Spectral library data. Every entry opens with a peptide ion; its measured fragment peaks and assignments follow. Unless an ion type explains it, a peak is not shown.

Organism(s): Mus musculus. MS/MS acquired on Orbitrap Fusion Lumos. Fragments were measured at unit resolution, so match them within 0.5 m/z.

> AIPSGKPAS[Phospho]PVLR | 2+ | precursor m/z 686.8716
[157.10,41] a2 or y1-H2O / [175.07,27] y1 / [185.03,28] b2 / [270.26,18] y2-H2O
[370.23,36] y3-NH3 / [484.33,48] y4 / [545.87,51] y11-H3PO4++ / [721.41,100] y7-H3PO4
[819.32,29] y7 / [1090.53,33] y11-H3PO4
Confidence: 95%

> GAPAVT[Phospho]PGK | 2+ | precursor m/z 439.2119
[129.05,80] b2 / [147.12,19] y1 / [204.08,22] y2 / [283.08,31] y3-H2O
[301.16,100] y3 / [384.19,52] y4-H3PO4 / [483.24,36] y5-H3PO4 / [554.18,46] y6-H3PO4
[651.26,19] y7-H3PO4 / [652.24,35] y6
Confidence: 99%

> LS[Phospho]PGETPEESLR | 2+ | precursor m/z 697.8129
[175.15,11] y1 / [183.13,10] b2-H3PO4 / [337.13,10] b4-H3PO4 / [365.75,12] y6++
[375.19,13] y3 / [466.21,9] b5-H3PO4 / [504.22,11] y4 / [536.13,8] a5
[557.92,16] y10++ / [633.33,9] y5 / [648.94,78] precursor-H3PO4++ / [730.34,100] y6
[731.27,29] y6 13C / [831.36,42] y7 / [832.38,16] y7 13C / [960.38,13] y8
[999.45,11] y9-H2O / [1017.43,43] y9 / [1018.46,20] y9 13C / [1114.40,15] y10
Confidence: 99%